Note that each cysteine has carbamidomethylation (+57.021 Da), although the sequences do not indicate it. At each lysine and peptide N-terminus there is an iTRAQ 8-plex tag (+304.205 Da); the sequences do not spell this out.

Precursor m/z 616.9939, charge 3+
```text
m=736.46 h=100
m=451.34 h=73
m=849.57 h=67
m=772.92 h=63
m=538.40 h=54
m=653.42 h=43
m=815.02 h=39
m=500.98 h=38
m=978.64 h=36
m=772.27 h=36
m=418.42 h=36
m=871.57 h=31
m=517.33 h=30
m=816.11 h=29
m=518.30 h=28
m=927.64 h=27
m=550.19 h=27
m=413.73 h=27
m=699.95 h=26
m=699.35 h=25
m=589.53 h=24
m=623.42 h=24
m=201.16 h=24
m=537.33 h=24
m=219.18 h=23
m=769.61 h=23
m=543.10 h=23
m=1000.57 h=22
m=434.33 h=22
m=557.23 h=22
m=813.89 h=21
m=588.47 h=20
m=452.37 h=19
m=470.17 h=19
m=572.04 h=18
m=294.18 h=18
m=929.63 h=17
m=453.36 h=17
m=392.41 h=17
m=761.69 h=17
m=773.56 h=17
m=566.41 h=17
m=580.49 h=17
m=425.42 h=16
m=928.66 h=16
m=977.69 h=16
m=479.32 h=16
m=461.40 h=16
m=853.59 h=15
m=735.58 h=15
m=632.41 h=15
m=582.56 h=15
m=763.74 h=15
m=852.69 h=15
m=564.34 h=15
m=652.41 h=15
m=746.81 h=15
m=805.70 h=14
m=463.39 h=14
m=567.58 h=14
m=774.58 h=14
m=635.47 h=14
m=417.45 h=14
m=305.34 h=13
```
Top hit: SSSGLLEW(+31.99)DSK
Assignment confidence: high
Alternative assignments: none
Modifications: dioxidation on W8 | Mass error: -6.9 ppm | Share of listed intensity explained: 38% | Residues whose order the peaks leave open: S1-S2
Fragment matches: {"425.42": "b6^2", "434.33": "y1-NH3", "451.34": "y1", "452.37": "y1 isotope", "479.32": "b2", "500.98": "y5^2", "538.40": "y2", "566.41": "b3", "623.42": "b4", "635.47": "y3-H2O", "653.42": "y3", "699.95": "b10^2", "736.46": "b5", "849.57": "b6", "871.57": "y4", "978.64": "b7", "1000.57": "y5"}

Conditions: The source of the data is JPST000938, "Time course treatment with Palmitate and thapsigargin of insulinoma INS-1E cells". Source species: Rattus rattus. The sample: material: INS-1E insulinoma cells; strain: INS-1E. The digest was prepared with trypsin. Instrument and fragmentation method: LTQ Orbitrap Velos, CID. Low-resolution MS/MS; allow 0.5 m/z on fragment masses.